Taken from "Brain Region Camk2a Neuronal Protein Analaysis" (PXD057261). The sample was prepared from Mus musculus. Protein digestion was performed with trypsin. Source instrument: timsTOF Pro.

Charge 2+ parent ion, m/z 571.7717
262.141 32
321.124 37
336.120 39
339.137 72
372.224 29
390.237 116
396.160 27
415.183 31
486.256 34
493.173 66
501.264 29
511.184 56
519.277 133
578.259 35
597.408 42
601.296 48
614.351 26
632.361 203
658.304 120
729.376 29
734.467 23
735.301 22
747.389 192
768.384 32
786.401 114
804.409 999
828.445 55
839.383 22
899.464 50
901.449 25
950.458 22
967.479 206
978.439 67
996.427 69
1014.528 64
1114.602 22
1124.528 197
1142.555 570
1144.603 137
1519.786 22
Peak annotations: 262.141 is y2; 390.237 is y3; 519.277 is y4; 632.361 is y5; 747.389 is y6; 804.409 is y7; 967.479 is y8; 339.137 is b2; 396.160 is b3; 511.184 is b4; 996.427 is b8; 372.224 is y3-H2O; 501.264 is y4-H2O; 614.351 is y5-H2O; 729.376 is y6-H2O; 786.401 is y7-H2O; 950.458 is y8-NH3; 321.124 is b2-H2O; 493.173 is b4-H2O; 735.301 is b6-H2O; 978.439 is b8-H2O; 336.120 is internal YGD; 415.183 is internal GDLE; 486.256 is internal DLEK
Call: [+27.9949]-FYGDLEKDK, probability 70%
Neutral mass: 1141.529 Da